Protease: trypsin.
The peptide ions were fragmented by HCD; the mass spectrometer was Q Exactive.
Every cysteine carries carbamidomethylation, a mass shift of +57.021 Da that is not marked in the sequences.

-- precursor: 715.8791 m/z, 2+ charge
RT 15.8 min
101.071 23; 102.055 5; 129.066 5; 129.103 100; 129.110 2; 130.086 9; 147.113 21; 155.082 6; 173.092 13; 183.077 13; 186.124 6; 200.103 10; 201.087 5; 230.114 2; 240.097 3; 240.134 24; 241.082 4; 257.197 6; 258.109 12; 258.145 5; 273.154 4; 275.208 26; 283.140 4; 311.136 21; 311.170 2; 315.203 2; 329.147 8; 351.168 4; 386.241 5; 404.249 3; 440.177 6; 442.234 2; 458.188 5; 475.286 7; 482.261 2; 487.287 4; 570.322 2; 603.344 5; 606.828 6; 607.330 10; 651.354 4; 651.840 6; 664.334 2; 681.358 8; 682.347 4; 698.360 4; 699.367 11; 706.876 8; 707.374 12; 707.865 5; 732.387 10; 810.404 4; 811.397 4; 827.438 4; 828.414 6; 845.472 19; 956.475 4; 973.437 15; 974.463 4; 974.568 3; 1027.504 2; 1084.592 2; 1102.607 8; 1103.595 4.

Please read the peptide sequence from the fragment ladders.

Precursor m/z 715.8791, charge 2+, neutral mass 1429.744 Da.

For the y series, read from the C-terminus and start from water plus a proton (19.018):
y1 147.113: +128.095 = K
y2 275.208: +128.095 = K
y3 404.249: +129.041 = E
y4 475.286: +71.037 = A
y5 603.344: +128.058 = Q
y6 732.387: +129.043 = E
y7 845.472: +113.085 = L/I
y9 1102.607: +257.135 = possibly A + W, or E + K, or R + T (order not shown)
From the last y ion to the whole peptide (MH+): 328.14 = a gap (residues unknown)

b ladder, starting at 1.007 for a proton, read from the N-terminus:
b2 201.087: +200.080 = possibly A + E (order not shown)
b3 329.147: +128.060 = Q
b4 458.188: +129.041 = E
b6 699.367: +241.179 = possibly K + L/I (order not shown)
b7 828.414: +129.047 = E
b8 956.475: +128.061 = Q
b9 1027.504: +71.029 = A
Remaining mass between the last b ion and MH+ - H2O: 385.24 = a gap (residues unknown)

The complement of y 845.472 lies 128.10 from b 458.188: K

What the steps support is [200.080 Da]QEKLEQAEKK; they leave the rest open. I and L are not distinguished.

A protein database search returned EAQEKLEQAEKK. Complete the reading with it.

EA accounts for the 200.080 gap (calc. 200.080).
The peptide's calculated mass is 1429.741 Da.

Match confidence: confident
What each peak is: 101.071 imm Q, 102.055 a1, 129.103 y1-H2O, 130.086 y1-NH3, 147.113 y1, 173.092 a2, 183.077 b2-H2O, 200.103 AQ internal, 201.087 b2, 230.114 QE-CO internal, 240.097 QE-H2O internal, 240.134 EK-H2O internal, 257.197 y2-H2O, 258.109 QE internal, 258.145 EK internal, 275.208 y2, 311.136 b3-H2O, 329.147 b3, 386.241 y3-H2O, 404.249 y3, 440.177 b4-H2O, 458.188 b4, 475.286 y4, 487.287 y8++, 603.344 y5, 606.828 y10-H2O++, 607.330 y10-NH3++, 651.354 y11++, 681.358 b6-H2O, 682.347 b6-NH3, 699.367 b6, 706.876 precursor-H2O++, 707.374 precursor-NH3++, 732.387 y6, 810.404 b7-H2O, 828.414 b7, 845.472 y7, 956.475 b8, 1027.504 b9, 1084.592 y9-H2O, 1102.607 y9